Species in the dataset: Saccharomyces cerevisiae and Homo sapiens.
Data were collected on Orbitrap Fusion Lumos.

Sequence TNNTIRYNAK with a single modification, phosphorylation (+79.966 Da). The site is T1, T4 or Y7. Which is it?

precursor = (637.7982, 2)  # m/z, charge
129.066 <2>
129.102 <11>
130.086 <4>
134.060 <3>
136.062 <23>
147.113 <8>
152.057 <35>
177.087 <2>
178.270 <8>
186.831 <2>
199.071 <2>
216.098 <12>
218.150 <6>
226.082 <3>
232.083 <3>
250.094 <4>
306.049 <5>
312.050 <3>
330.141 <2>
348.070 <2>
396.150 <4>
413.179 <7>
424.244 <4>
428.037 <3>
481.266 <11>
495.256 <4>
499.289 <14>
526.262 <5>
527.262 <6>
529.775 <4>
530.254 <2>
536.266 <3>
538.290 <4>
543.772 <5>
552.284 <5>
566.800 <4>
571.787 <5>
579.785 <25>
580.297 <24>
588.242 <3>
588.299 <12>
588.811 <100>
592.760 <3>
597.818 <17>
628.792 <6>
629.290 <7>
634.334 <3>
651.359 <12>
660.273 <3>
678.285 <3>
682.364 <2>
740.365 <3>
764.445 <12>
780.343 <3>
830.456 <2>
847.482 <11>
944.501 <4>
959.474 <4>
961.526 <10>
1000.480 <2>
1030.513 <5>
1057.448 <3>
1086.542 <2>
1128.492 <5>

The assignment to T4 agrees with b2+ at 216.098, b3+ at 330.141 and y8++ at 530.254, while the assignment to T1 does not. y4+ at 495.256, y5+ at 651.359 and y6+ at 764.445 can be matched with the modification on T4, but not with it on Y7. The residue carrying it is T4: TNNT[Phospho]IRYNAK.

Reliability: near certain, 99%
Peak identities:
p-H3PO4++	588.811
y6+	764.445
b2+	216.098
y5+	651.359
y1-H2O+	129.102
y7-H3PO4+	847.482
y8-H3PO4++	481.266
y8-H3PO4+	961.526
y1+	147.113
b4-H3PO4+	413.179
p-NH3++	629.290
y2+	218.150
p-H2O++	628.792
b9+	1128.492
b9-H3PO4+	1030.513
b5-H3PO4+	526.262
y4+	495.256
b8-H3PO4+	959.474
y9-H3PO4++	538.290
y1-NH3+	130.086
y7-H3PO4++	424.244
b6+	780.343
b8+	1057.448
y5-NH3+	634.334
b2-NH3+	199.071
b3+	330.141
y8++	530.254
b6-H3PO4+	682.364